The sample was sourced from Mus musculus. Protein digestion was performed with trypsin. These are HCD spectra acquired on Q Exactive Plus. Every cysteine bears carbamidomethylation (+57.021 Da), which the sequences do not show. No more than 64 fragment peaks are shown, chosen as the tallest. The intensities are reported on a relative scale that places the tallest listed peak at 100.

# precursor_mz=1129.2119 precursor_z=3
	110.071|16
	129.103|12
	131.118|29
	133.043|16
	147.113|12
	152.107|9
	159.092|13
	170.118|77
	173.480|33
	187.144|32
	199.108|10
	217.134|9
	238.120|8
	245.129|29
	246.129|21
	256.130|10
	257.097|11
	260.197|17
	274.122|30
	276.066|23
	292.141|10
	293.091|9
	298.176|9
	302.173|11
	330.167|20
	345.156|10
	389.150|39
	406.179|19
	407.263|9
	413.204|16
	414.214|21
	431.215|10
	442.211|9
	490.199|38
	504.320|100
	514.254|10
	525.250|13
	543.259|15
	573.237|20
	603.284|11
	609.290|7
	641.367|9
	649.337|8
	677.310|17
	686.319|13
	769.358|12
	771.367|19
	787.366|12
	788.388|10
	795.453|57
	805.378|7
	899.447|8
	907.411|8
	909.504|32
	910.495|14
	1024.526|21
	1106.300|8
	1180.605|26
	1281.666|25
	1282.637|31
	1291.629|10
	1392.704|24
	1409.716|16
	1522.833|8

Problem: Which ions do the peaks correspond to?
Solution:
- 147.113: y1 +K
- 260.197: y2 +I
- 407.263: y3 +F
- 504.320: y4 +P
- 641.367: y5 +H
- 795.453: y7 +PG
- 909.504: y8 +N
- 1024.526: y9 +D
- 1180.605: y11 +GV
- 1281.666: y12 +T
- 1409.716: y13 +Q
- 274.122: b2 +LC
- 389.150: b3 +D
- 603.284: b4 +K[hydroxyisobutyryl]
- 805.378: b6 +TT
- 129.103: y1-18
- 1392.704: y13-17
- 1282.637: y23-17^2
- 686.319: b5-18
- 787.366: b6-18
- 246.129: a2
- 199.108: internal-TP
- 217.134: internal-PF-28
- 238.120: internal-PTG-18
- 245.129: internal-PF
- 256.130: internal-PTG
- 276.066: internal-CD
- 292.141: internal-PGH
- 302.173: internal-DK[hydroxyisobutyryl]-28
- 330.167: internal-DK[hydroxyisobutyryl]
- 345.156: internal-TGW
- 413.204: internal-DK[hydroxyisobutyryl]T-18
- 431.215: internal-DK[hydroxyisobutyryl]T
- 442.211: internal-PTGW
- 490.199: internal-CDK[hydroxyisobutyryl]
- 543.259: internal-PTGWT
- 110.071: H immonium
- 133.043: C(cam) immonium
- 159.092: W immonium

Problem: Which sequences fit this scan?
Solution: {"LCDK[hydroxyisobutyryl]TTPTGWTLDQCIQTGVDNPGHPFIK": "90%"}

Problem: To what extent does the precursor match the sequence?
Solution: The computed m/z is 1129.2112; the error is therefore +0.6 ppm.

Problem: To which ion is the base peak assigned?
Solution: Peak at m/z 504.320, assigned y4: the last 4 residues (PFIK), charge 1+.

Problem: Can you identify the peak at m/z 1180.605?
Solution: Peak at m/z 1180.605, assigned y11: the last 11 residues (GVDNPGHPFIK), charge 1+.